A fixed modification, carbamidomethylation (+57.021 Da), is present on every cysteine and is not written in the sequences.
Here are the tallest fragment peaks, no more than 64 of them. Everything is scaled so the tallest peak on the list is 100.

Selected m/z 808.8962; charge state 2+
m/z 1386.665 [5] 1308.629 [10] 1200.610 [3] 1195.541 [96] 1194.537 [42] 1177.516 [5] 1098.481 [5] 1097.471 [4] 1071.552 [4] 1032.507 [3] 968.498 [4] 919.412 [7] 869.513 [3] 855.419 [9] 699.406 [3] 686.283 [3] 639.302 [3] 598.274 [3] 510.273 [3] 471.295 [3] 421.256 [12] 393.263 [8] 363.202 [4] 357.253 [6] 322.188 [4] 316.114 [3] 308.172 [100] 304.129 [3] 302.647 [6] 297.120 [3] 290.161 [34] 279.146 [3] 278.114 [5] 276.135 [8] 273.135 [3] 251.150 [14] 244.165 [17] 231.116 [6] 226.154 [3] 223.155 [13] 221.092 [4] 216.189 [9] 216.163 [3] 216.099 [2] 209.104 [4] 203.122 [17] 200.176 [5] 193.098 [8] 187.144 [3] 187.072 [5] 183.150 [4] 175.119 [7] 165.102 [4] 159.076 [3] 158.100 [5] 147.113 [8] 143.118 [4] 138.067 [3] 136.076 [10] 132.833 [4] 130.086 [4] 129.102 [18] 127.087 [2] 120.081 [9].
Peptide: MVGEESDAVEVNPIK (prob. 85%)
Modifications: none
Error: +0.9 ppm
Explained intensity: 13%
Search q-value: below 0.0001
Source protein: 28S ribosomal protein S7 mitochondrial (EmuJ_000424500, A0A068XX92)
Protein positions: 109-123
Neutral mass: 1615.778 Da
Peak annotations: y1-H2O+ at 129.102, y1-NH3+ at 130.086, y1+ at 147.113, a2+ at 203.122, b2+ at 231.116, y3+ at 357.253, y4+ at 471.295, y6+ at 699.406, y8+ at 869.513, y10+ at 1071.552, y11+ at 1200.610, y13+ at 1386.665

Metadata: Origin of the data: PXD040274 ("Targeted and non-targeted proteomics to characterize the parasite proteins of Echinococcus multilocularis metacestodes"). The sample analysed here came from Echinococcus multilocularis. Sample details: material: metacestode vesicle tissue; method: nanoLC C18, Q Exactive, data-dependent label-free. Digested with trypsin. Tandem mass spectra were obtained by HCD.